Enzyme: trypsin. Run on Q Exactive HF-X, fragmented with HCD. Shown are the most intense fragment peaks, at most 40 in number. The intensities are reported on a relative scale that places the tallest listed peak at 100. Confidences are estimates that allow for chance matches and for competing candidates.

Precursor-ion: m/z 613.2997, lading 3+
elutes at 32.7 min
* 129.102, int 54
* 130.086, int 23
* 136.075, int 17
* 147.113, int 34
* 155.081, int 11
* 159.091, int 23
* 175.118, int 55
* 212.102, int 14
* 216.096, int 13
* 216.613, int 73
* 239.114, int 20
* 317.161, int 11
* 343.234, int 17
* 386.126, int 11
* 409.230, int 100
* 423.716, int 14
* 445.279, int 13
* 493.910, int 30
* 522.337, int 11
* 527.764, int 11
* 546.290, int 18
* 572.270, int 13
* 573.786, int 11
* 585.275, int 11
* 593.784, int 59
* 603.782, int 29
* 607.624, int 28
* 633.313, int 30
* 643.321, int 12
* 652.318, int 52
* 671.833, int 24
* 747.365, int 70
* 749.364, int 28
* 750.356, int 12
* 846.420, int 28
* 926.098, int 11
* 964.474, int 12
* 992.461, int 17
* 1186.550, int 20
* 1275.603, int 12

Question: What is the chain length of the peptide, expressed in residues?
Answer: Its length is 16 residues.

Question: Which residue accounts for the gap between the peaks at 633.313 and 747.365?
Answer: A gap of 114.052 fits asparagine (N), residue mass 114.043.

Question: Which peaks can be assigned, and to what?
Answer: 175.118 is y1, 409.230 is y3, 546.290 is y4, 633.313 is y5, 317.161 is y5²⁺, 747.365 is y6, 846.420 is y7, 423.716 is y7²⁺, 1186.550 is y10, 593.784 is y10²⁺, 643.321 is y11²⁺, 671.833 is y12²⁺, 493.910 is y13³⁺, 652.318 is b6, 749.364 is b7, 992.461 is b9, 585.275 is y10-NH3²⁺, 607.624 is prec-NH3³⁺, 212.102 is internal-PN, 239.114 is internal-TH, 159.091 is immonium W

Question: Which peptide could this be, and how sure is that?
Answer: WATHGVPNEVNSHPHR (99%)